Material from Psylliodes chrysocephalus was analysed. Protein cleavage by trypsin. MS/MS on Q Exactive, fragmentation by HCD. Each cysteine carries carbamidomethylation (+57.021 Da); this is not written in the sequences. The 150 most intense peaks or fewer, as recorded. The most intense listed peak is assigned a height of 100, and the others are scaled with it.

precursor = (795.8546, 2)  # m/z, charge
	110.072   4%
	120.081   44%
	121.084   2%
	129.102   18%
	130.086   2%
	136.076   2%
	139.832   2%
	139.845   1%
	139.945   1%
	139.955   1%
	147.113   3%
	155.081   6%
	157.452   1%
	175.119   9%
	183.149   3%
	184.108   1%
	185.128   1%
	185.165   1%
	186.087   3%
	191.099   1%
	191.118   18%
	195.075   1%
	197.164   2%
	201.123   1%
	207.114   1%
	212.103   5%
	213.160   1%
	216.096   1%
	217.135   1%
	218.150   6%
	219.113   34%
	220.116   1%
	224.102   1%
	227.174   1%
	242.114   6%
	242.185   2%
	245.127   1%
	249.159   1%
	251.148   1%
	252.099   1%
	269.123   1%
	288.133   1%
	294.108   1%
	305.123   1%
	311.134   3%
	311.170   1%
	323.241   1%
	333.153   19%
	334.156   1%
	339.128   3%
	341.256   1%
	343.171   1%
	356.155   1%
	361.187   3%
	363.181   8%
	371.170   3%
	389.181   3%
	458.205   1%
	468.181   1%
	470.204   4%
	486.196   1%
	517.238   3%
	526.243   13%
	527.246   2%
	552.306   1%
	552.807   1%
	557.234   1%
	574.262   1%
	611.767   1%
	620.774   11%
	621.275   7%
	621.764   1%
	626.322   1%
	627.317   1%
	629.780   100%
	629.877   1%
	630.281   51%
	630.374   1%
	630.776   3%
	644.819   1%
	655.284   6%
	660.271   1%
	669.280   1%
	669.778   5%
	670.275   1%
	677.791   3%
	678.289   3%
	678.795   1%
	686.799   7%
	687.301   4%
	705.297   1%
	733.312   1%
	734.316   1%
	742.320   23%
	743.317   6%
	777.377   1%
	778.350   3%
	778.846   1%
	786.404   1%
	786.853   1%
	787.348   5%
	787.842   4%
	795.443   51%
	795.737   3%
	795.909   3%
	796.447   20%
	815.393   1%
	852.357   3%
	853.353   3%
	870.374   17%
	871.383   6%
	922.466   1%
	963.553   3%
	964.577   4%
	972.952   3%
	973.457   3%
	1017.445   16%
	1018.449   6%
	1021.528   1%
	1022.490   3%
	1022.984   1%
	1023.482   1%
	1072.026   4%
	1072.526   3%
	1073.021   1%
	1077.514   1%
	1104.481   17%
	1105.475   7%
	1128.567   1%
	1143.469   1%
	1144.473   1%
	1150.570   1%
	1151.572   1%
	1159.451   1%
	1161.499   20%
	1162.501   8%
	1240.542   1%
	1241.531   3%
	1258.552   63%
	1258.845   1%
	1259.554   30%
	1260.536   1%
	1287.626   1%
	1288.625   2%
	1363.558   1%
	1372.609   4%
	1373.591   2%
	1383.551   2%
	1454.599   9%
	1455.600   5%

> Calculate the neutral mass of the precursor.
In daltons, 1589.695, from (m/z − 1.00728) × 2.

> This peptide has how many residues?
A total of 14 residues.

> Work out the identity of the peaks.
y1 +R 175.119, y3 +GM 363.181, y4 +Y 526.243, y5 +E 655.284, y6 +S 742.320, y7 +Q 870.374, y8 +F 1017.445, y9 +S 1104.481, y10 +G 1161.499, y11 +P 1258.552, y11 2+ 629.780, y12 2+ +N 686.799, b2 +FA 219.113, b3 +N 333.153, b6 +PGS 574.262, y7-NH3 853.353, y10-NH3 1144.473, y11-H2O 1240.542, y11-NH3 1241.531, y11-H2O 2+ 620.774, y12-H2O 2+ 677.791, b5-NH3 470.204, b6-NH3 557.234, a2 191.118, parent-H2O 2+ 786.853, PG internal 155.081, NP-CO internal 184.108, AN internal 186.087, NP internal 212.103, QS internal 216.096, PGS-H2O internal 224.102, PGS internal 242.114, NPG internal 269.123, NPGS internal 356.155, PGSF internal 389.181, PGSFQ internal 517.238, immonium F 120.081, immonium Y 136.076, immonium F M+1 121.084, b2 M+1 220.116, b3 M+1 334.156, y4 M+1 527.246, y11-H2O 2+ M+1 621.275, y11 2+ M+1 630.281, y12-H2O 2+ M+1 678.289, y12-H2O 2+ M+2 678.795, y12 2+ M+1 687.301, y6 M+1 743.317, y7 M+1 871.383, y8 M+1 1018.449, y9 M+1 1105.475, y10 M+1 1162.501, y11 M+1 1259.554

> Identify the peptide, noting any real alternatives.
FANPGSFQSEYGMR
Probability: 0.99
Competing matches: nothing close